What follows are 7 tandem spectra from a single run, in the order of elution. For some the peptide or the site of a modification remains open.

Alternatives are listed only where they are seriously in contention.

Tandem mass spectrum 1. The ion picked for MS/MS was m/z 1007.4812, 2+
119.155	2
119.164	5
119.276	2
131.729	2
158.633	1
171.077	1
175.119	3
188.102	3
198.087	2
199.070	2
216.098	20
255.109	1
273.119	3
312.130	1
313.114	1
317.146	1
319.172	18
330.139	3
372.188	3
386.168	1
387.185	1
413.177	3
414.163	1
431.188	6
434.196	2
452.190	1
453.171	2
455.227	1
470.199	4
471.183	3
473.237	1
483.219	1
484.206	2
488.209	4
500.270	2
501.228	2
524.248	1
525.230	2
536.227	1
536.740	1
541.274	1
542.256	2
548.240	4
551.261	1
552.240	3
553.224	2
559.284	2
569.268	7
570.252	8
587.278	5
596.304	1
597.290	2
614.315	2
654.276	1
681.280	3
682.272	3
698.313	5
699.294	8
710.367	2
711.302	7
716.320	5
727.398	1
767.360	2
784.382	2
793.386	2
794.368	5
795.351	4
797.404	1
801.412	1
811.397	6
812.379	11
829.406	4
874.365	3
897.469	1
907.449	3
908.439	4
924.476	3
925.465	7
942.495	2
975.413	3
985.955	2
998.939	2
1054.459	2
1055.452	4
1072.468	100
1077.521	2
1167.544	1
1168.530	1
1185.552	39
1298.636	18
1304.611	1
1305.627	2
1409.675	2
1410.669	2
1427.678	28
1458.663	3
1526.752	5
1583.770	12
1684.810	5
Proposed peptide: NTNTGVEILPTYYNN[Deamidated]GSR
Est. probability: 99%
Other contenders: n/a
Elemental formula: C86H132N24O32 | Cleavages seen: 15 of 17 | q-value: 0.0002 | Precursor neutral mass: 2012.948 Da
Fragment ions:
  175.119 y1
  188.102 a2
  198.087 b2-18
  199.070 b2-17
  216.098 b2
  255.109 int. NTG-18
  273.119 int. NTG
  312.130 b3-18
  313.114 b3-17
  317.146 int. TNT
  319.172 y3
  330.139 b3
  372.188 int. NTGV
  387.185 int. TGVE
  413.177 b4-18
  414.163 b4-17
  431.188 b4
  434.196 y4
  470.199 b5-18
  471.183 b5-17
  488.209 b5
  525.230 int. PTYY
  536.740 y9(2+)
  548.240 y5
  559.284 a6
  569.268 b6-18
  570.252 b6-17
  587.278 b6
  698.313 b7-18
  699.294 b7-17
  711.302 y6
  716.320 b7
  801.412 a8
  811.397 b8-18
  812.379 b8-17
  829.406 b8
  874.365 y7
  924.476 b9-18
  925.465 b9-17
  942.495 b9
  975.413 y8
  1054.459 y9-18
  1055.452 y9-17
  1072.468 y9
  1167.544 y10-18
  1168.530 y10-17
  1185.552 y10
  1298.636 y11
  1409.675 y12-18
  1410.669 y12-18 13C
  1427.678 y12
  1526.752 y13
  1583.770 y14
  1684.810 y15

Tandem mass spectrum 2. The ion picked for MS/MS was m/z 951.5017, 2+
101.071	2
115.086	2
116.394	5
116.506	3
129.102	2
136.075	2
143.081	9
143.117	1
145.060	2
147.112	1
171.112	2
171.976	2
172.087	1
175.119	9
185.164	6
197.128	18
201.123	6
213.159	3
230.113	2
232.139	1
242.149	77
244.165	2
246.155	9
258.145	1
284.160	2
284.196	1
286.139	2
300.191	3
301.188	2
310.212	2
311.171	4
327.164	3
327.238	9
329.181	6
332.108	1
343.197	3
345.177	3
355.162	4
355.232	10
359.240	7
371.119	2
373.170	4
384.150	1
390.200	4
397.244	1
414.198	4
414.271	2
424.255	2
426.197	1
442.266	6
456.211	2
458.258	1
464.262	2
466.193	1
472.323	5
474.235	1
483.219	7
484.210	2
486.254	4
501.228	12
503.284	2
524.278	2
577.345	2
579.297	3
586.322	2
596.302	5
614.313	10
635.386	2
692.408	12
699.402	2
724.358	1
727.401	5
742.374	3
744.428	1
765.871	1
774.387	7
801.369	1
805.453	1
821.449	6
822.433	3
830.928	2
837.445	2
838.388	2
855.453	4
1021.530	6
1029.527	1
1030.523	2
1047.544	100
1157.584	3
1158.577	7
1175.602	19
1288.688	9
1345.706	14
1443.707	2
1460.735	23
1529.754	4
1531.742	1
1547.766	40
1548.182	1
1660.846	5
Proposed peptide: AAVISN[Deamidated]GLQPEEGYLLAR
Est. probability: 99%
Other contenders: n/a
Elemental formula: C84H136N22O28 | Cleavages seen: 15 of 17 | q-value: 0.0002 | Precursor neutral mass: 1900.989 Da
Fragment ions:
  101.071 imm(Q)
  115.086 a2
  136.075 imm(Y)
  143.081 b2
  143.117 int. AV-28
  171.112 int. AV
  175.119 y1
  185.164 int. VI-28
  201.123 int. IS
  213.159 int. VI
  242.149 b3
  246.155 y2
  284.196 int. AVI
  286.139 int. N[Deamidated]GL
  300.191 int. VIS
  327.238 a4
  355.162 int. QPE
  355.232 b4
  359.240 y3
  373.170 int. ISN[Deamidated]G
  414.198 int. N[Deamidated]GLQ
  414.271 a5
  424.255 b5-18
  442.266 b5
  472.323 y4
  524.278 y9(2+)
  579.297 y10-18(2+)
  586.322 a7
  596.302 b7-18
  614.313 b7
  635.386 y5
  692.408 y6
  699.402 a8
  727.401 b8
  765.871 y14-17(2+)
  774.387 y14(2+)
  821.449 y7
  830.928 y15(2+)
  837.445 b9-18
  855.453 b9
  1029.527 y9-18
  1030.523 y9-17
  1047.544 y9
  1157.584 y10-18
  1158.577 y10-17
  1175.602 y10
  1288.688 y11
  1345.706 y12
  1443.707 y13-17
  1460.735 y13
  1529.754 y14-18
  1547.766 y14
  1660.846 y15

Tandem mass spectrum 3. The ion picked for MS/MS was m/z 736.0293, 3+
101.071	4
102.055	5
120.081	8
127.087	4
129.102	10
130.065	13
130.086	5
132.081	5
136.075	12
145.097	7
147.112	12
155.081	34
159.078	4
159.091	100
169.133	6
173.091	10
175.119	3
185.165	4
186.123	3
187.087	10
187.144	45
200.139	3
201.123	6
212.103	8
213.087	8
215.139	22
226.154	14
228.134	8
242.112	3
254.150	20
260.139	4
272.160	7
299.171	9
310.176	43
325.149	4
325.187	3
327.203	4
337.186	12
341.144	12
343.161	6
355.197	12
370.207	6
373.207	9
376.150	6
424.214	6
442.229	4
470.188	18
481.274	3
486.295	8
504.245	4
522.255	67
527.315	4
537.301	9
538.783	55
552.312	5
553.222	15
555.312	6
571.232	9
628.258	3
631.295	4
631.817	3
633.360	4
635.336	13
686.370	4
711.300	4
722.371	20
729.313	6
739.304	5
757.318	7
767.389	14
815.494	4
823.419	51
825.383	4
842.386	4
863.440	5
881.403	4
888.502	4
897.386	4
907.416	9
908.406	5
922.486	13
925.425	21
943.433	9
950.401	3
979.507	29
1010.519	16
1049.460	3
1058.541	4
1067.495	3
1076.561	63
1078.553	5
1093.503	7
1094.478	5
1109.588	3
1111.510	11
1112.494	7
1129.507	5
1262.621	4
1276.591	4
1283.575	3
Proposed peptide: TLGTPNEETWPGVTSLPDYK with an M+1 precursor
Est. probability: 99%
Other contenders: n/a
Elemental formula: C99H149N23O34 | Cleavages seen: 14 of 19 | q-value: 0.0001 | Precursor neutral mass: 2205.066 Da (M+1 peak)
Fragment ions:
  102.055 imm(E)
  127.087 int. PG-28
  129.102 y1-18
  130.086 y1-17
  136.075 imm(Y)
  147.112 y1
  155.081 int. PG
  159.078 int. GT
  159.091 imm(W)
  187.144 a2
  201.123 int. VT
  212.103 int. PN
  213.087 int. PD
  215.139 b2
  254.150 b3-18
  272.160 b3
  310.176 y2
  341.144 int. PNE
  355.197 b4-18
  373.207 b4
  376.150 int. PDY
  442.229 int. PGVTS
  470.188 int. PNEE
  504.245 y4-18
  522.255 y4
  538.783 y10(2+)
  555.312 int. PGVTSL
  571.232 int. PNEET
  631.817 y11(2+)
  635.336 y5
  722.371 y6
  757.318 int. PNEETW
  823.419 y7
  842.386 b8
  922.486 y8
  925.425 b9-18
  943.433 b9
  979.507 y9
  1058.541 y10-18
  1076.561 y10
  1111.510 b10-18
  1112.494 b10-17
  1129.507 b10

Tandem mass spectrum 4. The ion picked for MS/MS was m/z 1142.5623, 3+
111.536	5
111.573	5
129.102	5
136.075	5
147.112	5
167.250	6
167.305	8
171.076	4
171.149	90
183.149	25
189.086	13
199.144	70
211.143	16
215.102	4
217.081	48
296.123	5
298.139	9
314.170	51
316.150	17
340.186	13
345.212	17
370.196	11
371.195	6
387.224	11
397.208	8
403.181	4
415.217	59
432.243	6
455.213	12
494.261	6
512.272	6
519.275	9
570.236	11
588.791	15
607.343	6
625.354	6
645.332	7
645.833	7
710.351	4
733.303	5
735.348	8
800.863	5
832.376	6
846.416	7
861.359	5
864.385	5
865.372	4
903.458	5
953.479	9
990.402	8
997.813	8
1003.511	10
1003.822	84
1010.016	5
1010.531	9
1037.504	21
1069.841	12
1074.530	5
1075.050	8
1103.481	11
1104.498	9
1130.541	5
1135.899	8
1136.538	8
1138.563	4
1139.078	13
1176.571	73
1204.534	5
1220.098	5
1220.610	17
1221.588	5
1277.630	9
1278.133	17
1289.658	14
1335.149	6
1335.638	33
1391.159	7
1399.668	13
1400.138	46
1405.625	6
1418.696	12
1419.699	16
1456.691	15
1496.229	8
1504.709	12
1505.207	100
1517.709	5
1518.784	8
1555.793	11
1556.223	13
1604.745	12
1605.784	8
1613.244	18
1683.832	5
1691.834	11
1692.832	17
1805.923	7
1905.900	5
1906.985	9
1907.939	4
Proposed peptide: VVDTPIEDDYQ[Deamidated]EITLSSVEIPSKESESSPTK with an M+2 precursor
Est. probability: 75%
Other contenders: VVDTPIEDDYQEITLSSVEIPSKESESSPTK with an M+3 precursor (confidence 15%)
The extra dalton could be deamidation or an isotope peak.
Precursor neutral mass: 3424.665 Da (M+2 peak)
Fragment ions (top candidate):
  129.102 y1-18
  136.075 imm(Y)
  147.112 y1
  171.149 a2
  183.149 int. PI-28
  189.086 int. DT-28
  199.144 b2
  211.143 int. PI
  215.102 int. VD
  217.081 int. DT
  314.170 b3
  316.150 y6-17(2+)
  340.186 int. PIE
  345.212 y3
  387.224 a4
  397.208 b4-18
  403.181 int. SSVE
  415.217 b4
  432.243 y4
  455.213 int. PIED
  494.261 b5-18
  512.272 b5
  519.275 y5
  570.236 int. PIEDD
  588.791 y11(2+)
  607.343 b6-18
  625.354 b6
  645.332 y12(2+)
  645.833 y12(2+) 13C
  733.303 int. PIEDDY
  735.348 y7
  846.416 y16(2+)
  864.385 y8
  953.479 y18(2+)
  1010.016 y19(2+)
  1074.530 y20(2+)
  1130.541 y21-17(2+)
  1135.899 prec-18(3+)
  1139.078 y21(2+)
  1176.571 y11
  1220.610 y22(2+)
  1278.133 y23(2+)
  1289.658 y12
  1335.638 y24(2+)
  1391.159 y25-18(2+)
  1400.138 y25(2+)
  1418.696 y13
  1419.699 y13 13C
  1456.691 y26(2+)
  1496.229 y27-18(2+)
  1505.207 y27(2+)
  1604.745 y29-17(2+)
  1613.244 y29(2+)
  1691.834 y16
  1692.832 y16 13C

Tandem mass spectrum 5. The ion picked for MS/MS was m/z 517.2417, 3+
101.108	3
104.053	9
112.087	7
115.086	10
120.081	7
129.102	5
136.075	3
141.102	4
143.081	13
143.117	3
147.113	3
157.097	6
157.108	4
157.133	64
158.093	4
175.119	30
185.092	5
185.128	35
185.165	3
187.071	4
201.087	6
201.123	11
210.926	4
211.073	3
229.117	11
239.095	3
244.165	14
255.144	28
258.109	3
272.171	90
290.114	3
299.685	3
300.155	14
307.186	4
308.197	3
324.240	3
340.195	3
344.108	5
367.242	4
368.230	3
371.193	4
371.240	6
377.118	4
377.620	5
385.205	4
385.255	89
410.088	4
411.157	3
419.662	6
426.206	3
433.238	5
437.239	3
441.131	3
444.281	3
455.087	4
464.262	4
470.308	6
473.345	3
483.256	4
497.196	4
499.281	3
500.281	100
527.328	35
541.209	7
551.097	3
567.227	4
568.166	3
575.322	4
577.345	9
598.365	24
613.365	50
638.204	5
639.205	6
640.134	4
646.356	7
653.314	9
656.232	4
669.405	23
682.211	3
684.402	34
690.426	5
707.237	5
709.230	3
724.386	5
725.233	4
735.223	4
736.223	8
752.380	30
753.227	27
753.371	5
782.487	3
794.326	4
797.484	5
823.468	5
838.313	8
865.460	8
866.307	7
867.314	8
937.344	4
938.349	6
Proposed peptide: LADAVDDLALDIPR, carrying an iron(III) ion in place of three protons (+52.911 Da) at an undetermined site
Est. probability: 90%
Other contenders: n/a
Precursor neutral mass: 1548.703 Da
Fragment ions:
  112.087 imm(R-17)
  157.108 y1-18
  157.133 a2
  158.093 y1-17
  175.119 y1
  185.128 b2
  187.071 int. AD
  201.123 int. DL-28
  229.117 int. DL
  255.144 y2-17
  258.109 int. ADA
  272.171 y2
  300.155 b3
  307.186 y5(2+)
  367.242 y3-18
  368.230 y3-17
  371.193 b4
  385.255 y3
  483.256 y4-17
  500.281 y4
  613.365 y5
  638.204 b6
  684.402 y6
  725.233 a7
  753.227 b7
  797.484 y7
  838.313 a8
  866.307 b8
  937.344 b9

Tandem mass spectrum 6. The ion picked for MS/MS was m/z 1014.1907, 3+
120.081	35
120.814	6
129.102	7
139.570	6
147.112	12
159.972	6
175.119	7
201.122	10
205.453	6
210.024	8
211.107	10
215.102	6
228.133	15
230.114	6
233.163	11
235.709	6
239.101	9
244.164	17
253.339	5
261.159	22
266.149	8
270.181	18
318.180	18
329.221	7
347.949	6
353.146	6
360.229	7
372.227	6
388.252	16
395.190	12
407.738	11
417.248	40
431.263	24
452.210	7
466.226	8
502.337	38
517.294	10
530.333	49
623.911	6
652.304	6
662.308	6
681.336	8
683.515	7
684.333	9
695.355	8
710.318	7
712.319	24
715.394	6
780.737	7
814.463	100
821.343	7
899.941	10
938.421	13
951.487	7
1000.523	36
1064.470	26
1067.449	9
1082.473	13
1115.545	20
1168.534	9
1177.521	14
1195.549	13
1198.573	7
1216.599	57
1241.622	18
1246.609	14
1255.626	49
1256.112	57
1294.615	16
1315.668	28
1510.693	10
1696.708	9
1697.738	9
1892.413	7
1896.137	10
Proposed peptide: FLVGIPPAEGPYPEGSLVTDGEPSLEQLK with an M+1 precursor
Est. probability: 90%
Other contenders: n/a
Elemental formula: C139H215N31O45 | Cleavages seen: 13 of 28 | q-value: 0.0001 | Precursor neutral mass: 3039.550 Da (M+1 peak)
Fragment ions:
  120.081 imm(F)
  129.102 y1-18
  147.112 y1
  201.122 int. SL
  233.163 a2
  261.159 b2
  266.149 int. PPA
  270.181 int. LVG
  360.229 b3
  388.252 y3
  395.190 int. PPAE
  407.738 y7(2+)
  417.248 b4
  452.210 int. PPAEG
  502.337 a5
  517.294 y4
  530.333 b5
  814.463 y7
  899.941 y17(2+)
  1000.523 y9
  1115.545 y10
  1198.573 y11-18
  1216.599 y11
  1246.609 y24-18(2+)
  1255.626 y24(2+)
  1315.668 y12

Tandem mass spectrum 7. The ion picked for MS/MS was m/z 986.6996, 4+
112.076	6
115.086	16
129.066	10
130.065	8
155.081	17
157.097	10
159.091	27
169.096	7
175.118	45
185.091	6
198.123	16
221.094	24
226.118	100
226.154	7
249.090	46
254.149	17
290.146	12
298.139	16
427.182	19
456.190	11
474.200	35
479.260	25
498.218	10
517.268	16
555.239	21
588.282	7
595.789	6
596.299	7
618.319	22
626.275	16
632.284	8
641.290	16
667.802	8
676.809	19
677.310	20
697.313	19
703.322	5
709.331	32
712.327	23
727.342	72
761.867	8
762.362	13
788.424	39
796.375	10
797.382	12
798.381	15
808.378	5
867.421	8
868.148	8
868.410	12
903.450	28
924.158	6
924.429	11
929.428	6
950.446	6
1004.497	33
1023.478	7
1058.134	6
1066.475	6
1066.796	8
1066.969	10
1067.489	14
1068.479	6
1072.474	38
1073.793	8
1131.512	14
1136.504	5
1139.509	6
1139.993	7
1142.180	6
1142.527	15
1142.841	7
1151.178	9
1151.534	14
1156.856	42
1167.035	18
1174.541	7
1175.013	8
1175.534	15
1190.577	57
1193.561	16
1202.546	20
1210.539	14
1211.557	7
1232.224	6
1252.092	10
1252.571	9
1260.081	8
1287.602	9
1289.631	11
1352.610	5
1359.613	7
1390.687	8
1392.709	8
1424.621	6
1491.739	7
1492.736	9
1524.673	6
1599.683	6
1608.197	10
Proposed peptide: no reliable match
Precursor neutral mass: 3942.769 Da

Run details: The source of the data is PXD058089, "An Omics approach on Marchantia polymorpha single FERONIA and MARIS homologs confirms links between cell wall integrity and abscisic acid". The sample under study is from Marchantia polymorpha. Thalli with rhizoids ground, urea/DTT extraction, chloroform-methanol precipitation, trypsin digest; pooled library SCX StageTip fractionation; EASY-nLC 1200 C18 nanoLC, Q Exactive Plus, data-dependent Top15 HCD. Experimental condition: run type: fraction series; material: thallus with rhizoids; pooled conditions: Tak-1, Tak-2, Mpfer-1, Mpmri-1; extract: strong cation exchange fractionation; fraction: SCX fraction 5. Cleavage enzyme: trypsin. Instrument used: Q Exactive Plus. Fragmentation used: HCD.